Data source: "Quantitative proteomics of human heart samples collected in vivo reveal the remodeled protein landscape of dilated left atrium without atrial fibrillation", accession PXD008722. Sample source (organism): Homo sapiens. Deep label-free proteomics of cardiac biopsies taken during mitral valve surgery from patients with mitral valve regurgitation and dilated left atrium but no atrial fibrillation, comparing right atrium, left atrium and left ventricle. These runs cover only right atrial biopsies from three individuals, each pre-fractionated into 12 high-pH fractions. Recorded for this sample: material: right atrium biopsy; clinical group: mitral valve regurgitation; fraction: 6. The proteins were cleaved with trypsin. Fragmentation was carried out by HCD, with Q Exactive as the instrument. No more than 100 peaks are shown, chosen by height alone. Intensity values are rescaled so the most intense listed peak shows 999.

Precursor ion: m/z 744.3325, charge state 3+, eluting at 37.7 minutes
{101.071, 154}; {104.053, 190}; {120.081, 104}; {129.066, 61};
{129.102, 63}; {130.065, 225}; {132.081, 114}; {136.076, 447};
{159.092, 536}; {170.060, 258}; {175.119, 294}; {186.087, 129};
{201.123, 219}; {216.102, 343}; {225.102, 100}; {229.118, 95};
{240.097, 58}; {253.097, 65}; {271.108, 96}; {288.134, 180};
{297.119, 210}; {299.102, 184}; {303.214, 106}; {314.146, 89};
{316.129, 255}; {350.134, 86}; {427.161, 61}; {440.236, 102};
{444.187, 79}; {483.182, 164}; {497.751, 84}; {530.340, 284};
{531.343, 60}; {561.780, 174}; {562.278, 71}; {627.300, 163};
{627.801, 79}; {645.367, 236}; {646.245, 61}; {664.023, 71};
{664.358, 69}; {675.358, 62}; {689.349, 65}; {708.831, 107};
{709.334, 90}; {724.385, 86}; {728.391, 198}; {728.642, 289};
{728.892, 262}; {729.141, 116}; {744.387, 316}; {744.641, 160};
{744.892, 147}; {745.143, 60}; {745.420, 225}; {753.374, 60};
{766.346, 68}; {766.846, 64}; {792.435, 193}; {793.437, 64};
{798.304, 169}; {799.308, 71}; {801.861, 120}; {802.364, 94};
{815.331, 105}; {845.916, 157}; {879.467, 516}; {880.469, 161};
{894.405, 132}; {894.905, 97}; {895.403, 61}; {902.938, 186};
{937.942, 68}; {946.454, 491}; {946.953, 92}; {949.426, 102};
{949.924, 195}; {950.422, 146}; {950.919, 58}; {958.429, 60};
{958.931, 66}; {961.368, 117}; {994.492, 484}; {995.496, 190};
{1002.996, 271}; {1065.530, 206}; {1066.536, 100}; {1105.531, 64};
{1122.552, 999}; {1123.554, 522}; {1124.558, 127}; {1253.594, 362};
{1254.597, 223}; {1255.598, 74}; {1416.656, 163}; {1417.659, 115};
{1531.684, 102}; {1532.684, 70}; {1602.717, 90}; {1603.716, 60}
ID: WEQGQADYMGADSFDNIKR
Confidence: 99%
Chemical formula: C96H139N27O33S; Share of listed intensity explained: 65%; Precursor neutral mass: 2229.976 Da
Annotated peaks: 1122.55 -> y10+, 159.09 -> W immonium, 1123.55 -> y10+ M+1, 879.47 -> y7+, 994.49 -> y8+, 136.08 -> Y immonium, 1253.59 -> y11+, 175.12 -> y1+, 530.34 -> y4+, 316.13 -> b2+, 645.37 -> y5+, 1254.60 -> y11+ M+1, 1065.53 -> y9+, 949.92 -> y17-NH3++, 792.44 -> y6+, 104.05 -> M immonium, 995.50 -> y8+ M+1, 288.13 -> a2+, 561.78 -> y10++, 798.30 -> b7-NH3+, 1416.66 -> y12+, 627.30 -> y11++, 880.47 -> y7+ M+1, 101.07 -> Q immonium, 950.42 -> y17-NH3++ M+1, 894.41 -> y16++, 186.09 -> int. QG, 1124.56 -> y10+ M+2, 801.86 -> y14++, 961.37 -> b8-NH3+, 1417.66 -> y12+ M+1, 708.83 -> y12++, 303.21 -> y2+, 815.33 -> b7+, 120.08 -> F immonium, 1531.68 -> y13+, 949.43 -> y17-H2O++, 440.24 -> y7++, 1066.54 -> y9+ M+1, 894.91 -> y16++ M+1, 802.36 -> y14++ M+1, 709.33 -> y12++ M+1, 1602.72 -> y14+, 314.15 -> int. QGQ, 350.13 -> int. ADY, 497.75 -> y8++, 627.80 -> y11++ M+1, 444.19 -> b3+, 1255.60 -> y11+ M+2, 799.31 -> b7-NH3+ M+1, 562.28 -> y10++ M+1, 1532.68 -> y13+ M+1, 766.35 -> y13++, 958.93 -> y17++ M+1, 1105.53 -> y10-NH3+, 766.85 -> y13++ M+1, 793.44 -> y6+ M+1, 895.40 -> y16++ M+2, 427.16 -> b3-NH3+, 129.07 -> int. GA, 1603.72 -> y14+ M+1, 531.34 -> y4+ M+1, 958.43 -> y17++, 950.92 -> y17-NH3++ M+2